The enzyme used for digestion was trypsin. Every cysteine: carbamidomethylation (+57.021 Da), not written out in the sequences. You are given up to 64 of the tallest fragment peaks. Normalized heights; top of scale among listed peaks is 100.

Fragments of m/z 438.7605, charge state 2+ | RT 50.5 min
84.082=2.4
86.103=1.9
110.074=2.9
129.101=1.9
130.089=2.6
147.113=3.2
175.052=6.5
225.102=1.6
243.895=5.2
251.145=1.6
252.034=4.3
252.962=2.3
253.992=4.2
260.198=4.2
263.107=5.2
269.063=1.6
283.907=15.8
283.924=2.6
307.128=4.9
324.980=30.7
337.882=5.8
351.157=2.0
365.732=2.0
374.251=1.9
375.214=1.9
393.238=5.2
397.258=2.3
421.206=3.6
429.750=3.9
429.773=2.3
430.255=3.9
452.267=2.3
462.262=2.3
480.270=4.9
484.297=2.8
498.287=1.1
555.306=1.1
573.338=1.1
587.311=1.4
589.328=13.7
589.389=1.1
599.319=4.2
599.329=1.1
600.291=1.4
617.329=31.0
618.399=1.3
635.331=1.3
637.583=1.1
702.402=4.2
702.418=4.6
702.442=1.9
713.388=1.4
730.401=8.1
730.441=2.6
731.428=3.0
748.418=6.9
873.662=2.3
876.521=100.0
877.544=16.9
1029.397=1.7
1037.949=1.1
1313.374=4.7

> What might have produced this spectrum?
1) RVHSHLK, 90%

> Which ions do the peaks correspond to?
- y1, 147.113
- y2, 260.198
- y3, 397.258
- b3, 393.238
- b4, 480.270
- b5, 617.329
- y1-H2O, 129.101
- y6-H2O, 702.402
- b4-H2O, 462.262
- b5-H2O, 599.319
- b6-NH3, 713.388
- precursor-NH3++, 430.255
- precursor, 876.521
- imm. K-NH3, 84.082
- imm. H, 110.074

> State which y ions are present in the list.
y1, y2 and y3.

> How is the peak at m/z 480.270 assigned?
Assignment for m/z 480.270: b4, i.e. the first 4 residues (RVHS), charge 1+.